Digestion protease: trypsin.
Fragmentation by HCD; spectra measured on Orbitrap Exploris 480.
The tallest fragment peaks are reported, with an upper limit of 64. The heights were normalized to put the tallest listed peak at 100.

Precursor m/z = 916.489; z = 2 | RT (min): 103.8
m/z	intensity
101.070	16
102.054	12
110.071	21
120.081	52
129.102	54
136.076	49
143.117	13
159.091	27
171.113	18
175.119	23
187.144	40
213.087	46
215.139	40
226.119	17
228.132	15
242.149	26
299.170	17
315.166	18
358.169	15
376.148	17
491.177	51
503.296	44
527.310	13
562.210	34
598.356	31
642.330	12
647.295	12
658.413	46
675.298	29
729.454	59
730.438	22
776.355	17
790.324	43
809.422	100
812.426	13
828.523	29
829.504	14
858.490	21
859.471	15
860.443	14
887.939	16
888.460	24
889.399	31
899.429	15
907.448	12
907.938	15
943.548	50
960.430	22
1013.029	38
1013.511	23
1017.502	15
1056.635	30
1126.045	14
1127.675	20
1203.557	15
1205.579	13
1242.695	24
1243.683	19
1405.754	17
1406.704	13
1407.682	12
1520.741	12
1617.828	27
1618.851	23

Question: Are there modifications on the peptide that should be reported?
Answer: Yes, the following: deamidation on N12.

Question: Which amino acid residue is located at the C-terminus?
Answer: L/I (leucine or isoleucine).

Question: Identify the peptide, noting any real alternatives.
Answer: LTPDYDALDVAN[Deamidated]KIGII (probable, 90%)

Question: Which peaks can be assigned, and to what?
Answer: 658.413 y(6), 729.454 y(7), 828.523 y(8), 943.548 y(9), 1056.635 y(10), 1127.675 y(11), 1242.695 y(12), 1405.754 y(13), 1617.828 y(15), 809.422 y(15)++, 215.139 b(2), 776.355 b(7), 187.144 a(2), 315.166 AN[Deamidated]K internal, 491.177 PDYD internal, 675.298 PDYDAL internal, 136.076 immonium Y